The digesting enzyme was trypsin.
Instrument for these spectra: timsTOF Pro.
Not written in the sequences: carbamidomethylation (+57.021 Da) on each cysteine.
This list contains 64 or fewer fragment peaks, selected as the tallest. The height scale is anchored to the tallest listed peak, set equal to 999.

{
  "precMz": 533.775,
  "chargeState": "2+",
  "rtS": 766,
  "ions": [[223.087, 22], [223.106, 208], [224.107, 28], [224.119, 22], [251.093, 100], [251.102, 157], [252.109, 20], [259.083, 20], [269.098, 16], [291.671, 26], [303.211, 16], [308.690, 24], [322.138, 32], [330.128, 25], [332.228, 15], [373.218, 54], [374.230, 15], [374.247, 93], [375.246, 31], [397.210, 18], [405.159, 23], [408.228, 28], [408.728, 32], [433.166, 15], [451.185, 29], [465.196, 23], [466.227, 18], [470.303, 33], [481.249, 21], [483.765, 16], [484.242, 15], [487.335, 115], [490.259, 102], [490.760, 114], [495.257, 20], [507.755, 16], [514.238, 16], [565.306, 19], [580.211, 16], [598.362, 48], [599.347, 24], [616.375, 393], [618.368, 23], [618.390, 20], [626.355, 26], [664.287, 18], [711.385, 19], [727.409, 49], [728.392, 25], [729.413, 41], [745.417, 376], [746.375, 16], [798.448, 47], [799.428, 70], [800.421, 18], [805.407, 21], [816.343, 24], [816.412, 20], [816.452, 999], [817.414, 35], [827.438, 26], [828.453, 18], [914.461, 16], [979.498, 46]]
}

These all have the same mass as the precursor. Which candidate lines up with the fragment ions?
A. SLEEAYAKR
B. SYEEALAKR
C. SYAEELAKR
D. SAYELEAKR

C fits best.

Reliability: confident, 99%
Marked peaks: a2 223.106; b2 251.102; y2 303.211; y5²⁺ 308.690; b3 322.138; int AEE 330.128; y6²⁺ 373.218; y3 374.247; y7²⁺ 408.728; b4-H2O 433.166; b4 451.185; y4-NH3 470.303; y8-H2O²⁺ 481.249; y4 487.335; y8²⁺ 490.259; y8²⁺ iso1 490.760; b5 580.211; y5-H2O 598.362; y5-NH3 599.347; y5 616.375; y6-H2O 727.409; y6-NH3 728.392; y6 745.417; y7-H2O 798.448; y7-NH3 799.428; y7 816.452; y8 979.498